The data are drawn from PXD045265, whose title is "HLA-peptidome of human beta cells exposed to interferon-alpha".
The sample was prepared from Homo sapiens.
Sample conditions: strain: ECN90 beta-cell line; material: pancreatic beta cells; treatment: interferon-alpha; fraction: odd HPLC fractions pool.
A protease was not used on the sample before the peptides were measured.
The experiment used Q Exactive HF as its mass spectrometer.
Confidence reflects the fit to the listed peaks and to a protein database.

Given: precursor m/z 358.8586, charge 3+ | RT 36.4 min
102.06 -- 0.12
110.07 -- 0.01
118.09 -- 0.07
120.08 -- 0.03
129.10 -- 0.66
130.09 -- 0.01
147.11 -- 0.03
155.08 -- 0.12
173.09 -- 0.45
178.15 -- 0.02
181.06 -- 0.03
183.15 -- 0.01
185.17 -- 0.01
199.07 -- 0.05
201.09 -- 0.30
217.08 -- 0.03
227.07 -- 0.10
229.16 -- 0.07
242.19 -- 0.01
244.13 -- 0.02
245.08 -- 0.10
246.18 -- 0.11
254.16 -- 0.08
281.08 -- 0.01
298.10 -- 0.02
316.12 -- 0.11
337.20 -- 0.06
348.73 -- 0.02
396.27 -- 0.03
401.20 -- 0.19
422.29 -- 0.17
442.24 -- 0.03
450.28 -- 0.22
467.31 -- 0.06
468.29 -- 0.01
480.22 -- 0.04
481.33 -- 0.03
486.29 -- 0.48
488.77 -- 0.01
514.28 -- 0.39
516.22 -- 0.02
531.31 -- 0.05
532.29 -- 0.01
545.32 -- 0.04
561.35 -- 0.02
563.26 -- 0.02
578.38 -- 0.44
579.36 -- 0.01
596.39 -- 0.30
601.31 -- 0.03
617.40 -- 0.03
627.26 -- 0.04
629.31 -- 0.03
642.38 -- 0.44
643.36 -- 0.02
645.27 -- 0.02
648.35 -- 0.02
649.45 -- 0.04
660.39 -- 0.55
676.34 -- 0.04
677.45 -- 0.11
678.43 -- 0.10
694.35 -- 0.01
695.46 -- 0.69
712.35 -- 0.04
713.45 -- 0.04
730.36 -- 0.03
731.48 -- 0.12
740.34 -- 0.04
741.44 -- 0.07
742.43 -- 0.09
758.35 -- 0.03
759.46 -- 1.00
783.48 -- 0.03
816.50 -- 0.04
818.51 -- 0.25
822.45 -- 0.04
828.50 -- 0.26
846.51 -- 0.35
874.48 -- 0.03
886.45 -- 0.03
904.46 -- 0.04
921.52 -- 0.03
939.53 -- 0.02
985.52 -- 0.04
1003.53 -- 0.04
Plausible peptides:
- AEDPRM[+15.9949]IKV	0.99
Calculated mass: 1073.5539 Da
Precursor error: +0.0 ppm
Cleavages seen: 5 of 8
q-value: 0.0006
Protein: Cytochrome c oxidase assembly protein COX11, mitochondrial (COX11, Q9Y6N1)
Protein positions: 244-252
Marked peaks: 118.09 y1; 246.18 y2; 759.46 y6; 874.48 y7; 1003.53 y8; 201.09 b2; 316.12 b3; 229.16 y2-NH3; 695.46 y6-CH4SO; 742.43 y6-NH3; 939.53 y8-CH4SO; 985.52 y8-H2O; 298.10 b3-H2O; 173.09 a2; 401.20 internal PRM[+15.9949]; 514.28 internal PRM[+15.9949]I; 516.22 internal DPRM[+15.9949]; 545.32 internal RM[+15.9949]IK; 642.38 internal PRM[+15.9949]IK; 102.06 imm(E)